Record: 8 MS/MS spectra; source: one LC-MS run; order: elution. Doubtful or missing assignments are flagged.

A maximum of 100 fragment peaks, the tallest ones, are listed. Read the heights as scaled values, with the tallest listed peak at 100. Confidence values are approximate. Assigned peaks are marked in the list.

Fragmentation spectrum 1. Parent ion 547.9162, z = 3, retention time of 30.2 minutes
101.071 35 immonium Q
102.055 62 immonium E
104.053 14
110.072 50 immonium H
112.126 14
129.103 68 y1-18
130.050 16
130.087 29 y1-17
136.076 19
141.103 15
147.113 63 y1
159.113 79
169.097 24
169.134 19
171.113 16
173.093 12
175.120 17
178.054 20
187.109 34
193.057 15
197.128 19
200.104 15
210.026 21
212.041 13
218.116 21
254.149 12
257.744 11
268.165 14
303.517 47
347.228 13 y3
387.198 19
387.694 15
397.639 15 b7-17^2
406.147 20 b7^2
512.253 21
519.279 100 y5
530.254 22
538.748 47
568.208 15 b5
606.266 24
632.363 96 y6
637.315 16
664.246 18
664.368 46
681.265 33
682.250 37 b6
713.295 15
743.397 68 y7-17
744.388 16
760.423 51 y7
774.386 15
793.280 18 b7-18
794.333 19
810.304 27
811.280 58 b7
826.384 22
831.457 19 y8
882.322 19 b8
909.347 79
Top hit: AHDEN[Deamidated]NEAQIGDTVK
Conf.: leaning
Close rivals: AHDENN[Deamidated]EAQIGDTVK - doubtful
The peaks do not settle the modification site.

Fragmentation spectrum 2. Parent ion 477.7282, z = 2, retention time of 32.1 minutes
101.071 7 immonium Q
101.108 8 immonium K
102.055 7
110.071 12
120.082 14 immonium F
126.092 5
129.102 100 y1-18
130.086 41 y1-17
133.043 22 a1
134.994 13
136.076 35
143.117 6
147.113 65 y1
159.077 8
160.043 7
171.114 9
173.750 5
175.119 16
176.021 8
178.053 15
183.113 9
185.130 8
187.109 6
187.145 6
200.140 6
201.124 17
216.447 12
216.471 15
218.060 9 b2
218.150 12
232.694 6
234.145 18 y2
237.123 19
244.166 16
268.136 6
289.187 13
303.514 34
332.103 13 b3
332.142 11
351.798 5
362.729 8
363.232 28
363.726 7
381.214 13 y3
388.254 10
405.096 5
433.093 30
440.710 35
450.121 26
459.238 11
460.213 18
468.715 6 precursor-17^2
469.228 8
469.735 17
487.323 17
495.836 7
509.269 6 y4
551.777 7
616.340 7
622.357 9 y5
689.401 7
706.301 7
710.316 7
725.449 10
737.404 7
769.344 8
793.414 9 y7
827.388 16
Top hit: C[Carbamidomethyl]GNIQFSK as its M+1 isotope
Conf.: fairly confident
Mods: carbamidomethylation on C1
Monoisotopic mass: 952.4437 Da
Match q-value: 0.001

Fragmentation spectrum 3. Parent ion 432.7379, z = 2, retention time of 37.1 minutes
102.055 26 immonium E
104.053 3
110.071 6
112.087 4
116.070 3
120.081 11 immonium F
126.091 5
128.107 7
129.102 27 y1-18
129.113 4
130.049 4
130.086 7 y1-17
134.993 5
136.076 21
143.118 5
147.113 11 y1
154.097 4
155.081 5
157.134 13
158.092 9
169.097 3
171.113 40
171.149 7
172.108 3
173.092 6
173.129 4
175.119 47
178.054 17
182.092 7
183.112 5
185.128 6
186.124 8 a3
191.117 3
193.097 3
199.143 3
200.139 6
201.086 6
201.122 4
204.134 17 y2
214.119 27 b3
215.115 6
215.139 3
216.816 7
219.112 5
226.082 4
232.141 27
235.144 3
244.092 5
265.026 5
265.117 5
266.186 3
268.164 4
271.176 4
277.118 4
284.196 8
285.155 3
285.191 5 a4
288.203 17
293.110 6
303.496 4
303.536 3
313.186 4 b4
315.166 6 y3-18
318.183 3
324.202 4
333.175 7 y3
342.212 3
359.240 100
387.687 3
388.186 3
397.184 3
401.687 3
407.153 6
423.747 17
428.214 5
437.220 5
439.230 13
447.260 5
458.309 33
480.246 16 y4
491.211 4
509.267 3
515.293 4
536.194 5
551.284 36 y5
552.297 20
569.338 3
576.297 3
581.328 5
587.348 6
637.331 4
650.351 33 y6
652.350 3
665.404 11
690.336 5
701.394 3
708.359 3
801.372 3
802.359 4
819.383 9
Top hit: GGVVAFEGK as its M+1 isotope
Conf.: confident
Mods: none
Monoisotopic mass: 862.4549 Da
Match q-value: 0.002

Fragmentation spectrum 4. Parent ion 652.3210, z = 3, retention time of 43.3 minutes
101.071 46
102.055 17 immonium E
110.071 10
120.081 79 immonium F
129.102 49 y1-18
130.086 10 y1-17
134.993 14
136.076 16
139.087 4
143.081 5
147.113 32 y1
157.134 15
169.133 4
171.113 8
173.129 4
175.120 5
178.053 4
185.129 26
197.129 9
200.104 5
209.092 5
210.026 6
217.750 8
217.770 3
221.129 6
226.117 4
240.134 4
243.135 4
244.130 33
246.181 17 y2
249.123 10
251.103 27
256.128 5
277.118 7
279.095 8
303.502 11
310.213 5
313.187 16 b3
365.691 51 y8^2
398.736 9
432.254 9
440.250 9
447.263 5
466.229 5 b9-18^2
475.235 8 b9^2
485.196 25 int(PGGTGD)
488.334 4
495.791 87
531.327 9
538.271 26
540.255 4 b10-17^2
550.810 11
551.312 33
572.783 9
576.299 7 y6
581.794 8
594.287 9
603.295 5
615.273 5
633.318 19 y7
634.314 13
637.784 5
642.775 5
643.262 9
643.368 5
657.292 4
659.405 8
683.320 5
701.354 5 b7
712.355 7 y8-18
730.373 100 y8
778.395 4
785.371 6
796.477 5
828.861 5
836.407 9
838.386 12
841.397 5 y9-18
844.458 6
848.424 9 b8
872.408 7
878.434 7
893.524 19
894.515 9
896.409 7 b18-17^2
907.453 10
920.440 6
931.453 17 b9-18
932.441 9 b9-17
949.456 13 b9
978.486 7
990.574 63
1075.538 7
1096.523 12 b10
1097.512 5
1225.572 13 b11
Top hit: KSPTE[Methyl]GSFTFEPGGTGDVK
Conf.: leaning

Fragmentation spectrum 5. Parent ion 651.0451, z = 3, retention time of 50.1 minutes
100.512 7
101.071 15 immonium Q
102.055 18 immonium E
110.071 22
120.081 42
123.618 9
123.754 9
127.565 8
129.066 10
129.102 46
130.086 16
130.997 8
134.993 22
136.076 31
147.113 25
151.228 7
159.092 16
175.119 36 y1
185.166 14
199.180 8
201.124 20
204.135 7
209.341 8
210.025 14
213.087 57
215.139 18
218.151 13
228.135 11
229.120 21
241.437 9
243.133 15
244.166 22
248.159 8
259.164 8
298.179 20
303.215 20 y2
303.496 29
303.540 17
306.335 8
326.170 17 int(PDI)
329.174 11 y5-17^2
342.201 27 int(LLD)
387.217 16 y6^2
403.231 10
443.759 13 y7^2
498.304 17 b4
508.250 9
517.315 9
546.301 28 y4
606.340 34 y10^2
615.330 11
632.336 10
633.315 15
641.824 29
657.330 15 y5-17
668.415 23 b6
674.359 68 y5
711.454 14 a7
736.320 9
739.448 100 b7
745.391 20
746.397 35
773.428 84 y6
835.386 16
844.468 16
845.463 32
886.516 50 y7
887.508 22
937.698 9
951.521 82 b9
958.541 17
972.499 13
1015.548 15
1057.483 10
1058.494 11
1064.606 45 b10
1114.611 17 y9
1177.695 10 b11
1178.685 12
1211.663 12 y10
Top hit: RLLDLGAPDIIVQNEKR as its M+1 isotope
Conf.: confident
Mods: none
Monoisotopic mass: 1949.1058 Da
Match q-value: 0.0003

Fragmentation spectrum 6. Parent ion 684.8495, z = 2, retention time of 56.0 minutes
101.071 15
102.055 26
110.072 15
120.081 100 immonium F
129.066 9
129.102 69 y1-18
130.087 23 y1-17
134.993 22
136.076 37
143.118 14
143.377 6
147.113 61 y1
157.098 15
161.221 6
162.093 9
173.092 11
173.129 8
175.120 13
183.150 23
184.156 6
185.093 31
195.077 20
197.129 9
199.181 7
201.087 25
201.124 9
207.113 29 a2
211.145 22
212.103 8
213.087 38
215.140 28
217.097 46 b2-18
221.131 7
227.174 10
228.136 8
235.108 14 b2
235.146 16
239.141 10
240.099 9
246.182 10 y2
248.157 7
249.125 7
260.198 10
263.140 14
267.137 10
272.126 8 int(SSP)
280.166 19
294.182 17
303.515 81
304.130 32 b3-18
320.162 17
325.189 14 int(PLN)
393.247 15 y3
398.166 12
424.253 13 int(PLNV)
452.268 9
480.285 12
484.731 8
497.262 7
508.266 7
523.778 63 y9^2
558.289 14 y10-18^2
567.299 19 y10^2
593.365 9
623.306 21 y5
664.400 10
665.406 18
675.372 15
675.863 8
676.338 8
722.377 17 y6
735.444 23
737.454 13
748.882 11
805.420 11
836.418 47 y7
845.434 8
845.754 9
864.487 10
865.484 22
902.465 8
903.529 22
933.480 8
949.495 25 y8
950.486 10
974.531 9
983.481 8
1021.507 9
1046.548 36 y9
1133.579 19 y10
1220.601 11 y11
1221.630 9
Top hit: FSSPLNVDDFVK as its M+1 isotope
Conf.: confident
Mods: none
Monoisotopic mass: 1366.6769 Da
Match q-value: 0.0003

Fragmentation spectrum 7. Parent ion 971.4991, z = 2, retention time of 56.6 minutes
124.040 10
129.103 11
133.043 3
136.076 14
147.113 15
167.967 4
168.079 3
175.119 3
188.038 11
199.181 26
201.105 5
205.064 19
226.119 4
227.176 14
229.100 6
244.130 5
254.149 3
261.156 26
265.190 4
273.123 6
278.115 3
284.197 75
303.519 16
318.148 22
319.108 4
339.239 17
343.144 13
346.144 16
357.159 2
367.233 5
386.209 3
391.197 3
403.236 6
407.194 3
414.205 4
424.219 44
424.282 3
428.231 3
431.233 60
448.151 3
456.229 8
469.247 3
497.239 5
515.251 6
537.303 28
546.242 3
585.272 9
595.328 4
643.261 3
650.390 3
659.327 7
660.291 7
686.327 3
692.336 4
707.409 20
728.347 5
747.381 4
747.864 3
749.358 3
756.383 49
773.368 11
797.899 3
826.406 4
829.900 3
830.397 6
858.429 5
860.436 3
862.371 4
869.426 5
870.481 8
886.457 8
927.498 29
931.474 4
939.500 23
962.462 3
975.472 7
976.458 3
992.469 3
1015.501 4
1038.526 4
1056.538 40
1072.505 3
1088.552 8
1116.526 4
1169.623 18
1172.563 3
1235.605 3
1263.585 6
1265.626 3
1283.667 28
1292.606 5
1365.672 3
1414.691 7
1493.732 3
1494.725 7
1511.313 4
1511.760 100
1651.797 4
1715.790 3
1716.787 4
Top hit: not identified

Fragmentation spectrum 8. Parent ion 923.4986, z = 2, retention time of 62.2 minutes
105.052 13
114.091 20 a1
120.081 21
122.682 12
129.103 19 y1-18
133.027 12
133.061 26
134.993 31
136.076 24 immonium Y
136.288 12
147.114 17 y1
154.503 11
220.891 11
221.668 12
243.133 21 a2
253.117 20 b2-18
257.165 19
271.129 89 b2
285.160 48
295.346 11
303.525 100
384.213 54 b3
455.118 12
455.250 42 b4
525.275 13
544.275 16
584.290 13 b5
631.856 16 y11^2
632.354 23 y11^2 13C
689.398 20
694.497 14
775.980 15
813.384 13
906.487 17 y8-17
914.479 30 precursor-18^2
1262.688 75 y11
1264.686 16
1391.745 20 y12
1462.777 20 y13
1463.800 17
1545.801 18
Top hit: [Acetyl]-VEIAEPLEALAETYKK
Conf.: tentative

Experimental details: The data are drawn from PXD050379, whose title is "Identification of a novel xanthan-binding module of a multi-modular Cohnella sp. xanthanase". The biological material was derived from Cohnella sp. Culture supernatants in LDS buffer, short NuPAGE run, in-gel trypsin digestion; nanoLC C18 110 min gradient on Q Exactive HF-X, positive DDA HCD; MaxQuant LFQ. Sample details: strain: 56 VKM B-36720; genome: JAZDQE000000000; material: culture supernatant (secretome); extract: in-gel tryptic digest. Digested with trypsin. MS2 fragmentation method: HCD.